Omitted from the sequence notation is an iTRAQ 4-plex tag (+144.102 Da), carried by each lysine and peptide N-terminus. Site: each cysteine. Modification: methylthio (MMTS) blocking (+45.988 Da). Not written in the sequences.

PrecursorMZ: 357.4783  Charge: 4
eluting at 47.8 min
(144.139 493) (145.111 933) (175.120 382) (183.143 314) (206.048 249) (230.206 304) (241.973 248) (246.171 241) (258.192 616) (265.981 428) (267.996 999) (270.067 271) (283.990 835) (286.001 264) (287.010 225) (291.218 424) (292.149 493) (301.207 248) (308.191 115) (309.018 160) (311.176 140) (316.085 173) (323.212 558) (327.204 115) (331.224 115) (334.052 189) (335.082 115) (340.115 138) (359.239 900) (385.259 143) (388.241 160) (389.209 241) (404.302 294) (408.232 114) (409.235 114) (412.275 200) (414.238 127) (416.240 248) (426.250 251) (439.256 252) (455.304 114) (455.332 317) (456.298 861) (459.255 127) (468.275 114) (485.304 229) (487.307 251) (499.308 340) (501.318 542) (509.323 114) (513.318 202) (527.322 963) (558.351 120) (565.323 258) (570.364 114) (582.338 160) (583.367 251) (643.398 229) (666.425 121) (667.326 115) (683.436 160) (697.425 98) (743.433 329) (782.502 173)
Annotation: 175.12 is y1+ +R, 359.24 is y3+ +IA, 456.30 is y4+ +P, 683.44 is y6+ +AR, 782.50 is y7+ +V, 258.19 is b1+ +L, 323.21 is b3++ +KD, 145.11 is tag ion
Candidates: {"LKDVARPIAR": "very strong, 99%"}
Molecular formula: C58[13C]6H115N19[15N]2O15
Calculated mass: 1425.9024 Da
Intensity explained: 24%
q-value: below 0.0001
Protein match: Peptide deformylase (def-2, B7J3C0)
Observed mass: 1425.884 Da
Residues whose order the peaks leave open: K2-D3, A5-R6, I8-A9

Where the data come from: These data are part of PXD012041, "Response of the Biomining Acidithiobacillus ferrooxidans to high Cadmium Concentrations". The sample was taken from Acidithiobacillus ferrooxidans ATCC 53993. Experimental condition: strain: ATCC 53993; material: cells; itraq mix: control (114), adapted to 100 mM CdSO4 (115), 60 min shock in 75 mM CdSO4 (116). The peptides result from digestion with trypsin. Spectra were acquired on TripleTOF 5600.